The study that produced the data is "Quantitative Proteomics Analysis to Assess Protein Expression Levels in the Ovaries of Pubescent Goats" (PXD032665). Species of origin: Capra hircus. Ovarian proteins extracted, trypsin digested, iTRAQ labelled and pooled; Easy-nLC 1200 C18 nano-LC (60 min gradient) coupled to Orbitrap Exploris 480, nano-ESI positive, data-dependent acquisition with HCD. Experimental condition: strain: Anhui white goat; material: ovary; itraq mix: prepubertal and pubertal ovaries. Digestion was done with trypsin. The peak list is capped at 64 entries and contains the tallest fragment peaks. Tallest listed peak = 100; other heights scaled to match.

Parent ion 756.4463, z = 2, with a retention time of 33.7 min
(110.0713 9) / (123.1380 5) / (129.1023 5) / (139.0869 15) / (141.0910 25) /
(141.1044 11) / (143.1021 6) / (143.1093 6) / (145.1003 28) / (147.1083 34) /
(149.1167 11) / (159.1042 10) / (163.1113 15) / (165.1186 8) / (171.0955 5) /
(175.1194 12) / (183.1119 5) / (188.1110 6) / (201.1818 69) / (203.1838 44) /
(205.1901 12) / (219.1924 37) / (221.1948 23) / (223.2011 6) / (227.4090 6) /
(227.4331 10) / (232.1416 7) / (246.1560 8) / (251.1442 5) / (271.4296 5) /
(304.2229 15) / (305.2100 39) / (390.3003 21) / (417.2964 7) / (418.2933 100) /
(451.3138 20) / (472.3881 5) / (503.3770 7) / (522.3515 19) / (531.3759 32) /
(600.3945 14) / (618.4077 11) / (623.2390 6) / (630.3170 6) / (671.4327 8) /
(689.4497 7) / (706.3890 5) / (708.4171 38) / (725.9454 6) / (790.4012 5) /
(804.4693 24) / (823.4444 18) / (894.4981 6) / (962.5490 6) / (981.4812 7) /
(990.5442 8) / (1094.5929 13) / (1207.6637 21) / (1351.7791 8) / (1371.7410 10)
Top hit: [iTRAQ8plex]-ILSAN[Deamidated]GEAK[iTRAQ8plex]
Probability correct: 99%
Also possible: none found
Mods: an iTRAQ 8-plex tag on the N-terminus, deamidation on N5 and an iTRAQ 8-plex tag on K9; Calculated monoisotopic mass: 1510.8816 Da; Error: -2.4 ppm; Share of listed intensity explained: 40%; Bonds covered: 7 of 8; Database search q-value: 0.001; Taxon: Capra hircus; Neutral mass: 1510.878 Da; Residues the ladder does not order: G6-E7
Peaks accounted for:
  451.3138 y1+
  522.3515 y2+
  708.4171 y4+
  823.4444 y5+
  1094.5929 y8+
  418.2933 b1+
  531.3759 b2+
  618.4077 b3+
  689.4497 b4+
  804.4693 b5+
  990.5442 b7+
  600.3945 b3-H2O+
  671.4327 b4-H2O+
  390.3003 a1+
  503.3770 a2+
  305.2100 whole tag